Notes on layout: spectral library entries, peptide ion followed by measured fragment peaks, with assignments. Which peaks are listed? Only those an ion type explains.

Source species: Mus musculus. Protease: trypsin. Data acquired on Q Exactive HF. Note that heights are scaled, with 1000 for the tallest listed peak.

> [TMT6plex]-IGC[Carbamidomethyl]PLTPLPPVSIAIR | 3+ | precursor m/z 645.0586
175.119   152 <y1> | 230.171   783 <tag ion> | 284.161   63 <internal PVS> | 294.182   171 <internal PPV> | 312.192   76 <internal PLT> | 315.260   89 <a1> | 343.255   164 <b1> | 378.242   85 <y7++> | 381.215   83 <internal PPVS> | 400.276   156 <b2> |
426.770   127 <y8++> | 494.297   49 <internal PPVSI> | 532.313   277 <a3> | 559.357   224 <y5> | 560.308   1000 <b3> | 565.338   73 <internal PPVSIA> | 657.362   56 <b4> | 658.425   95 <y6> | 742.450   177 <a5> | 755.480   352 <y7> |
770.446   187 <b5> | 835.509   81 <y8-NH3> | 843.497   54 <a6> | 852.533   438 <y8> | 871.492   86 <b6> | 1062.669   275 <y10>
Estimated confidence: 99%

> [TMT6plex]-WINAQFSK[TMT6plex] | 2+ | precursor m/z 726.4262
101.072   13 <immonium Q> | 120.081   15 <immonium F> | 228.134   15 <internal IN> | 230.170   1000 <tag ion> | 299.172   10 <internal INA> | 314.146   18 <internal NAQ> | 376.276   159 <y1> | 388.255   186 <a1> | 416.250   347 <b1> | 463.309   135 <y2> |
501.339   41 <a2> | 529.335   123 <b2> | 610.376   121 <y3> | 615.379   18 <a3> | 643.378   200 <b3> | 686.417   35 <a4> | 714.414   86 <b4> | 721.410   13 <y4-NH3> | 738.435   58 <y4> | 809.475   60 <y5> |
814.478   30 <a5> | 842.471   114 <b5> | 906.493   12 <y6-NH3> | 923.516   99 <y6> | 989.544   11 <b6> | 1036.597   68 <y7>
Estimated confidence: 99%